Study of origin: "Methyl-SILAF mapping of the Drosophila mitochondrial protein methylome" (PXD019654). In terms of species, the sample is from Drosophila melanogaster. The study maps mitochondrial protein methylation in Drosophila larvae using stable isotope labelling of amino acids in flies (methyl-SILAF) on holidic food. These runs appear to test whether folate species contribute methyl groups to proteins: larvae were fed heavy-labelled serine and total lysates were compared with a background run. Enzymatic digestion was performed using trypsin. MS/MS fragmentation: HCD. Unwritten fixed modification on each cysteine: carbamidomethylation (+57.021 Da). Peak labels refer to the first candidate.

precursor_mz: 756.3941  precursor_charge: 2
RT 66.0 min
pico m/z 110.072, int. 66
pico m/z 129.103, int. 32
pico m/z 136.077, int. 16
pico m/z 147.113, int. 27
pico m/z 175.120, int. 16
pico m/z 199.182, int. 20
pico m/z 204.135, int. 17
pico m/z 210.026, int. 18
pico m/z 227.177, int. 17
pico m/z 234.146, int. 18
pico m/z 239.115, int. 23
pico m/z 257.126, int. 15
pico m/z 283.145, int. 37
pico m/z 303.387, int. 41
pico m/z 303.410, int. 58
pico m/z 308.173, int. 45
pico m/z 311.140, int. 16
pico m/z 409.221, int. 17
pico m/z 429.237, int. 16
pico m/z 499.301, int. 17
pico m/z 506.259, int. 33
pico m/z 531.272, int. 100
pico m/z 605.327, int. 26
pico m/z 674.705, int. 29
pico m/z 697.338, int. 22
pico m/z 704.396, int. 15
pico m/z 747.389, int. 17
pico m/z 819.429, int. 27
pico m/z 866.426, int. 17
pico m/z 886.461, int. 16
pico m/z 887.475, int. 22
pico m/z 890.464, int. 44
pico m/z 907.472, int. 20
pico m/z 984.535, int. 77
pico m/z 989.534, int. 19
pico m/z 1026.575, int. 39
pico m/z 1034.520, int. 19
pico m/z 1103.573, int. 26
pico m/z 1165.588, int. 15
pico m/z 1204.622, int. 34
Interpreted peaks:
147.113: y1
234.146: y2
506.259: y5
605.327: y6
704.396: y7
819.429: y8
890.464: y9
989.534: y10
1103.573: y11
1204.622: y12
308.173: b3
409.221: b4
907.472: b9
129.103: y1-H2O
747.389: parent-H2O++
110.072: H immonium
Potential peptides:
#1 LGHTNVADVVGTNSK (good)
Elemental formula: C63H106N20O23 | Backbone bonds with an ion: 10 of 14 | Measured neutral mass: 1510.774 Da